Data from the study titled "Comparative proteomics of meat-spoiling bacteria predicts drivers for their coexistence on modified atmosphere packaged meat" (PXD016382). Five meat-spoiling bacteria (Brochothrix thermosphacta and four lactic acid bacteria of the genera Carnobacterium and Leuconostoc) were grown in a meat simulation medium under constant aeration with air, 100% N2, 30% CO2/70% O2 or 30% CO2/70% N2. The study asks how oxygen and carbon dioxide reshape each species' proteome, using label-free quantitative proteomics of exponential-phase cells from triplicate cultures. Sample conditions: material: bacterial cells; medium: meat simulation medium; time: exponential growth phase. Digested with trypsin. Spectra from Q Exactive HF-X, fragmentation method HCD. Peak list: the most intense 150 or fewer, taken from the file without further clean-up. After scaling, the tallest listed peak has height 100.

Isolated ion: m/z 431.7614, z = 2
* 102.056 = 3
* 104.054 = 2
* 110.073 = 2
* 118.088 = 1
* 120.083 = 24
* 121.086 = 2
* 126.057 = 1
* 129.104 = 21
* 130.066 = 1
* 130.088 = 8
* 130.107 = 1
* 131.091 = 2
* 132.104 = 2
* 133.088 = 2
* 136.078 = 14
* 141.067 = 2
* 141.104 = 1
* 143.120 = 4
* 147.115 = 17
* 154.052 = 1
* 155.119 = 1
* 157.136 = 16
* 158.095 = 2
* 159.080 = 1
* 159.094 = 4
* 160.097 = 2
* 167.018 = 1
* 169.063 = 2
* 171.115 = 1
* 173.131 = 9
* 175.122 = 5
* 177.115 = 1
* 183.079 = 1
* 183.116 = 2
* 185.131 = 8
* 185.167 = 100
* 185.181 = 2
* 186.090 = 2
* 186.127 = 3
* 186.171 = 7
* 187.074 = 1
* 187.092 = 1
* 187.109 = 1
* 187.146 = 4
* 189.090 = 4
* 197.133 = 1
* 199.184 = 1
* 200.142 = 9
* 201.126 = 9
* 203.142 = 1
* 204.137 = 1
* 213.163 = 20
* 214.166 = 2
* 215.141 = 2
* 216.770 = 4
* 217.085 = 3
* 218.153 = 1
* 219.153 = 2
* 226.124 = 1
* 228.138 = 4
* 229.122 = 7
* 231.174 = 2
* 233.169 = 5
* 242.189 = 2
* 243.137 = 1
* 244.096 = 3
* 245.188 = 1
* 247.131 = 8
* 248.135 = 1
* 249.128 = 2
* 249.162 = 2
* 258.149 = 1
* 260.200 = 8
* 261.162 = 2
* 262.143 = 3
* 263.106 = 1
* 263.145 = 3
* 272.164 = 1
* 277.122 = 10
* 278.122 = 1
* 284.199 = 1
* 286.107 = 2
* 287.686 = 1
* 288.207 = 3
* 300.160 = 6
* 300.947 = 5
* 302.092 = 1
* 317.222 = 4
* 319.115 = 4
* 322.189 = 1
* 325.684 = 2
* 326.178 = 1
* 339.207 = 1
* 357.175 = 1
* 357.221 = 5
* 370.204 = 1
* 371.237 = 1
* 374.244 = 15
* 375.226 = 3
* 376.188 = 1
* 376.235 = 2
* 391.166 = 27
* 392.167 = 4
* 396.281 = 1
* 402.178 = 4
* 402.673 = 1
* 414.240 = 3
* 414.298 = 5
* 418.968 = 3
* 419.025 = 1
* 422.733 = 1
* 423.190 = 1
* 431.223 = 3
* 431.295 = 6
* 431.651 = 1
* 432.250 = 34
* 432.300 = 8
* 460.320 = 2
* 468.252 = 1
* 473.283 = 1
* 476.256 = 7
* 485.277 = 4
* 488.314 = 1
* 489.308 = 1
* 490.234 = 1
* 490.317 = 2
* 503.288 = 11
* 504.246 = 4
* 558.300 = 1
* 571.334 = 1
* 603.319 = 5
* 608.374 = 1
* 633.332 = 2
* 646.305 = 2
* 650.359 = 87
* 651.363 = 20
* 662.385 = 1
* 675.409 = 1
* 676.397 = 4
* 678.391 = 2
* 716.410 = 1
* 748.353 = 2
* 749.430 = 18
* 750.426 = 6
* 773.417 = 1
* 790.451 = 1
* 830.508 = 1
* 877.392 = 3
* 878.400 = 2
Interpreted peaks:
  147.115 y1
  260.200 y2
  374.244 y3
  503.288 y4
  650.359 y5
  325.684 y5(2+)
  749.430 y6
  213.163 b2
  603.319 b5
  716.410 b6
  129.104 y1-H2O
  130.088 y1-NH3
  242.189 y2-H2O
  357.221 y3-NH3
  485.277 y4-H2O
  633.332 y5-NH3
  185.167 a2
  200.142 internal-NL-CO
  228.138 internal-NL
  244.096 internal-EN
  249.128 internal-FE-CO
  277.122 internal-FE
  391.166 internal-FEN
  490.234 internal-VFEN
  102.056 Imm-E
  120.083 Imm-F
  121.086 Imm-F 13C
  130.107 y1-H2O 13C
  131.091 y1-NH3 13C
  214.166 b2 13C
  278.122 internal-FE 13C
  392.167 internal-FEN 13C
  651.363 y5 13C
Best candidate: LVFENLK [0.99]
Modifications: none | Chemical formula: C41H67N9O11 | Precursor error: +14.2 ppm | Cleavages seen: 6 of 6 | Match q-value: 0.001 | From protein: Aldehyde-alcohol dehydrogenase (adhE, A0AAW9JXB7) | Residues: 690-696 | Taxon: Carnobacterium maltaromaticum | Precursor neutral mass: 861.508 Da